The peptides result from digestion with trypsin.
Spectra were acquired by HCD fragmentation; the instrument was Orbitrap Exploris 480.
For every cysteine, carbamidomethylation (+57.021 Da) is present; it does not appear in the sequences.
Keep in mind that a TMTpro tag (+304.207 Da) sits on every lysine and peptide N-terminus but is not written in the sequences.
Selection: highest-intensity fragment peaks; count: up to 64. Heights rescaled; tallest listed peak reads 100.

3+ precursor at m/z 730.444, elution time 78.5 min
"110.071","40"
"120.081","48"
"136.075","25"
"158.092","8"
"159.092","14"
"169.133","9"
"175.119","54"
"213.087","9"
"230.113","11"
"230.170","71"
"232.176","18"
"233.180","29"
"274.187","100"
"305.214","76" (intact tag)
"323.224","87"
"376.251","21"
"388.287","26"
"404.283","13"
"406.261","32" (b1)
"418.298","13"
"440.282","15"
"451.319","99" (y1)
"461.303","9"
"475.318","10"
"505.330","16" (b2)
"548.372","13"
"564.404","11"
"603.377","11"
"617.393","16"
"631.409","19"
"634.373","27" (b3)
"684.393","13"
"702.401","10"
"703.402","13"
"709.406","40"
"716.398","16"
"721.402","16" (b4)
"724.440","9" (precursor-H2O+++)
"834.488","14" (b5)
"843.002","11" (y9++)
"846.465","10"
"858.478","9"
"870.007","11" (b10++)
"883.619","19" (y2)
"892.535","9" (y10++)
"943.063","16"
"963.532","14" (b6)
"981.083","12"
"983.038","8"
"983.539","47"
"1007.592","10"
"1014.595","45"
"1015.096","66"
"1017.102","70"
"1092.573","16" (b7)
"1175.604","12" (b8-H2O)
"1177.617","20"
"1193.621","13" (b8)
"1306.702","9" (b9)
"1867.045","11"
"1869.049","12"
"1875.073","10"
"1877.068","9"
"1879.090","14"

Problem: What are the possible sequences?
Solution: TVESLEETLKK, probability 99%

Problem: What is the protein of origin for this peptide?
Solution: Prostaglandin reductase 1 (PTGR1, Q14914), residues 195 to 205.